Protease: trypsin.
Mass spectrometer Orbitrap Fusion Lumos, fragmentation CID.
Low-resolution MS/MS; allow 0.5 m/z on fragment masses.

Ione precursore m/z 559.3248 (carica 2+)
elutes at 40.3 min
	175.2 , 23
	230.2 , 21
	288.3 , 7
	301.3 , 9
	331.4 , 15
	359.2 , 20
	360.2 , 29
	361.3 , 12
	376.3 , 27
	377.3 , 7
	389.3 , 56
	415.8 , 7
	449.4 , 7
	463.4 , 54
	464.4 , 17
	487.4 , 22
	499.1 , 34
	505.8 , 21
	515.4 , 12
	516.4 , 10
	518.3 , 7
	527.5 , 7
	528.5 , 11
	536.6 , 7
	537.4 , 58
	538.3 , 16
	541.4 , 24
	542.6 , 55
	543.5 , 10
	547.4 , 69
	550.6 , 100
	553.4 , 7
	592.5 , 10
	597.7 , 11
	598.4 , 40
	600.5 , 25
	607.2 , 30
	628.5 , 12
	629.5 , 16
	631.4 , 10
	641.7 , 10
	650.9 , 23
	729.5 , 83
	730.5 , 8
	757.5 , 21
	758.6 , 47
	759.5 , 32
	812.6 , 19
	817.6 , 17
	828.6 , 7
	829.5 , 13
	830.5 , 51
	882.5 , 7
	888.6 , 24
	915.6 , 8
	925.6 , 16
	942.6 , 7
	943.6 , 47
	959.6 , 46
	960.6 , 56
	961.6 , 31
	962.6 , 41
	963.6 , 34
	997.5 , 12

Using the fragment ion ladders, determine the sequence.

The precursor appears at m/z 559.3248 with charge 2+; its neutral mass is 1116.635 Da.

y ladder, read from the C-terminal end, beginning with water plus a proton (19.018):
y1 175.2: +156.2 = R
y2 288.3: +113.1 = L/I
y3 389.3: +101.0 = T
y4 518.3: +129.0 = E
y5 631.4: +113.1 = L/I
y6 759.5: +128.1 = Q
Last y -> MH+ (whole peptide): 358.1 = E with the terminal +229.16

Start at 1.007 (a proton) and follow the b series from the N-terminus:
b1 359.2: +358.2 = E with the terminal +229.16
b2 487.4: +128.2 = Q
b3 600.5: +113.1 = L/I
b4 729.5: +129.0 = E
b5 830.5: +101.0 = T
b6 943.6: +113.1 = L/I
Last b -> MH+ - H2O (whole peptide): 156.0 = R

Match: (tmt)-EQLETLR, calculated mass 1116.634 Da. The ladders do not distinguish L from I.

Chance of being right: 90%
Could also be: (tmt)-EQIETLR [10%]
Annotated peaks (best match): 175.2: y1 +R | 288.3: y2 +L | 389.3: y3 +T | 518.3: y4 +E | 631.4: y5 +L | 759.5: y6 +Q | 359.2: b1 +(tmt)-E | 487.4: b2 +Q | 600.5: b3 +L | 729.5: b4 +E | 830.5: b5 +T | 943.6: b6 +L | 812.6: b5-H2O | 925.6: b6-H2O | 331.4: a1 | 915.6: a6 | 550.6: precursor-H2O²⁺ | 730.5: b4 iso1